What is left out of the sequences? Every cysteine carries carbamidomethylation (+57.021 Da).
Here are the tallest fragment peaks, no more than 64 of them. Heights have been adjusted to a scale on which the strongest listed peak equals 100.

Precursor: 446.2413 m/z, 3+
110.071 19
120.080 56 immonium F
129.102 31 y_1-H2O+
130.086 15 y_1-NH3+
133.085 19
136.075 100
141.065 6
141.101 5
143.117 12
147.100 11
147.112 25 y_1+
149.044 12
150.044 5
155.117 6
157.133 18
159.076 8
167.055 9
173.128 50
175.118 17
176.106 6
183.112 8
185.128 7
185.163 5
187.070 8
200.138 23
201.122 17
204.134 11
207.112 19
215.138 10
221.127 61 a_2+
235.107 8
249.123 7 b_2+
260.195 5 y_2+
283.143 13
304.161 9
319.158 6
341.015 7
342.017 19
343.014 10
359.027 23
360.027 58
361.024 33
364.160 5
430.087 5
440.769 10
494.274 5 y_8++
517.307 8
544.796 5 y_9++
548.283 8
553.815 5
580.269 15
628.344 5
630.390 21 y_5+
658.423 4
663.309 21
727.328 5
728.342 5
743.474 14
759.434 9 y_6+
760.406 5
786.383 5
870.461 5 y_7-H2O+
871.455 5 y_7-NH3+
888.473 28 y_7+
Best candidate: TFTVEEDRVLK - 99%
Formula: C59H97N15O20
Precursor mass error: -1.0 ppm
Matched intensity: 28%
Backbone bonds with an ion: 7 of 10
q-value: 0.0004

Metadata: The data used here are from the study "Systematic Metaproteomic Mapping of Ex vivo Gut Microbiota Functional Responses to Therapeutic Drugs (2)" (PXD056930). Sample conditions: organism: human gut metagenome; material: feces (ex vivo cultured gut microbiota). The proteins had been digested by trypsin. Mass spectrometer: Orbitrap Exploris 480. Fragmentation method: HCD.